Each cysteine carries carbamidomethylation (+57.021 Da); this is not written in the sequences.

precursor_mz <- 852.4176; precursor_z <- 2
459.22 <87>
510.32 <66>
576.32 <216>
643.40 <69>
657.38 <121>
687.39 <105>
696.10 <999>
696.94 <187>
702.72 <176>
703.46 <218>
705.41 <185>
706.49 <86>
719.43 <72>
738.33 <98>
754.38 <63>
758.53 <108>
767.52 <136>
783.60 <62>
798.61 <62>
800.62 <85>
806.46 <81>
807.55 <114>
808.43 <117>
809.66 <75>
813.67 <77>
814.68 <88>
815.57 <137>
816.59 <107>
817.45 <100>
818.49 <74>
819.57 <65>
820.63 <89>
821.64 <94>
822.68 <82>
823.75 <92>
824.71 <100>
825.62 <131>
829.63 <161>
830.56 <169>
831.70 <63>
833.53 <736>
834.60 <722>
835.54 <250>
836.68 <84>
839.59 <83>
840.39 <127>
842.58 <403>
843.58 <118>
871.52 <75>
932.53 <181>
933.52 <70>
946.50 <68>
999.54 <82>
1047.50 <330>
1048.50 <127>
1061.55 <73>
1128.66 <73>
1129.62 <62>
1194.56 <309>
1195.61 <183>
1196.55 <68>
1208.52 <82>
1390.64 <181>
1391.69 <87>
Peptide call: LGE[+14.0157]PVFDVQECQIR, probability 0.90
Modifications: methylation on E3; Molecular formula: C74H118N20O24S; Intensity explained: 46%; Precursor neutral mass: 1702.821 Da; Stretches of unproven order: L1-G2, P4-V5, C11-R14
Matched peaks:
510.32,b5
576.32,y4
657.38,b6
687.39,y5-H2O
696.10,y11^2
705.41,y5
706.49,y5 isotope
754.38,b7-H2O
767.52,y12^2
833.53,y6
871.52,b8
932.53,y7
933.52,y7 isotope
999.54,b9
1047.50,y8
1048.50,y8 isotope
1128.66,b10
1129.62,b10 isotope
1194.56,y9
1195.61,y9 isotope
1390.64,y11
1391.69,y11 isotope

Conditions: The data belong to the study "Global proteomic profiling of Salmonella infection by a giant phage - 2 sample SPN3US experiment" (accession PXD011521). Proteins were cut into peptides with trypsin. Acquired on LTQ Orbitrap Velos. Fragment tolerance: 0.5 m/z.